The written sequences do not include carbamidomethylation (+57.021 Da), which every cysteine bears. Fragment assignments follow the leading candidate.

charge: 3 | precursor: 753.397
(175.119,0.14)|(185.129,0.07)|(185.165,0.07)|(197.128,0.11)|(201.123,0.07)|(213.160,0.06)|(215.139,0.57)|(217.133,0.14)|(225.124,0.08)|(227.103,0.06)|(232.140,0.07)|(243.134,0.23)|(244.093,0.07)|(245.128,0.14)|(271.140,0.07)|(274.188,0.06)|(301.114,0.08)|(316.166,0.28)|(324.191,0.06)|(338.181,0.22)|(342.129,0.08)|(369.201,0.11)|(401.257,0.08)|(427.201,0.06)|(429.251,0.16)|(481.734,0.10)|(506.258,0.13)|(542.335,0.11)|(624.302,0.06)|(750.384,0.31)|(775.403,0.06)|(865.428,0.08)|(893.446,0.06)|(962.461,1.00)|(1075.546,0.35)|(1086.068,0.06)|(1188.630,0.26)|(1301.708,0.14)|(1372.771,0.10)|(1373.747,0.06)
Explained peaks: 175.119 (y1 +R), 232.140 (y2 +G), 369.201 (y3 +H), 506.258 (y4 +H), 750.384 (y6 +ML), 962.461 (y8 +PD), 481.734 (y8(2+)), 1075.546 (y9 +L), 1188.630 (y10 +L), 1301.708 (y11 +L), 243.134 (b2 +EI), 225.124 (b2-18), 324.191 (b3-18), 624.302 (b6-18), 215.139 (a2), 185.129 (AL internal), 185.165 (IV-28 internal), 213.160 (IV internal), 217.133 (PF-28 internal), 227.103 (EP internal), 244.093 (NE internal), 245.128 (PF internal), 271.140 (VGN internal), 301.114 (GNE internal), 316.166 (PFA internal), 429.251 (PFAL internal), 542.335 (PFALL internal)
Peptide call: EIVGNEPFALLLPDMLHHGR
Chance of being right: 50%
Other candidates: EIVGNEPFALLLPDMIHHGR, probability 50%
Leucine and isoleucine cannot be told apart here.

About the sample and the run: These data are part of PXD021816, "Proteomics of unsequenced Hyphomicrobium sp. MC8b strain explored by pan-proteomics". Origin (species): Hyphomicrobium sp. MC8b. Sample details: strain: MC8b; material: cells; medium: mineral minimal medium; time: exponential phase; genome: PRJEB40967. Peptides were generated by digestion with trypsin. What were the spectra measured on? Q Exactive HF.